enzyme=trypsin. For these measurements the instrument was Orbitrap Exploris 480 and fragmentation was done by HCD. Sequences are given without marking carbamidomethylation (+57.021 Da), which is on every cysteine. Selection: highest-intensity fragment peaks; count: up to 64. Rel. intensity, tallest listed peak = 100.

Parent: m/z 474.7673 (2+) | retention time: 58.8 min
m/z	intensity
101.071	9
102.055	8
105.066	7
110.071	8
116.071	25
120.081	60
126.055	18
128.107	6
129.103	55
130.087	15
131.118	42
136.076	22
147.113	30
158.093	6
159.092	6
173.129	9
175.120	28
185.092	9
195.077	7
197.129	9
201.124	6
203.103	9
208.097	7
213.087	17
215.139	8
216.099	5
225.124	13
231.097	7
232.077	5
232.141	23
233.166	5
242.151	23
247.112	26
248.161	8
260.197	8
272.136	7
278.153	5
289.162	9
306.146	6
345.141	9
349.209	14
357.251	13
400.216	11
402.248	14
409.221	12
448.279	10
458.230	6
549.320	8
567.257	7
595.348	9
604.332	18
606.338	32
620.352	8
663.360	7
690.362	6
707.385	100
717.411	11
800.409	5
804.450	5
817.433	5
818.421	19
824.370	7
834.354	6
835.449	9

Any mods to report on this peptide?
No modification to report.

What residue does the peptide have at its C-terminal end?
Arginine, symbol R.

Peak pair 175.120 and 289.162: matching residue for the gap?
Measured gap 114.042 versus residue mass 114.043: a match to asparagine (N).

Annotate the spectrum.
175.120: y1 +R, 289.162: y2 +N, 402.248: y3 +L, 549.320: y4 +F, 606.338: y5 +G, 707.385: y6 +T, 835.449: y7 +Q, 242.151: b2 +LQ, 400.216: b4 +TG, 158.093: y1-NH3, 272.136: y2-NH3, 690.362: y6-NH3, 817.433: y7-H2O, 818.421: y7-NH3, 409.221: y7-H2O²⁺, 225.124: b2-NH3, 306.146: internal TGF, 101.071: Q immonium, 120.081: F immonium

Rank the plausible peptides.
LQTGFLNR (confident)

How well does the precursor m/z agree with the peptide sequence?
Against the calculated m/z of 474.7667, the error is +1.2 ppm.

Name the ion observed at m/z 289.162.
The ion y2 accounts for m/z 289.162: the last 2 residues (NR), charge 1+.

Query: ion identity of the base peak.
That's y6 at m/z 707.385, in other words the last 6 residues (TGFLNR), charge 1+.

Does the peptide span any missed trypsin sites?
No site was missed.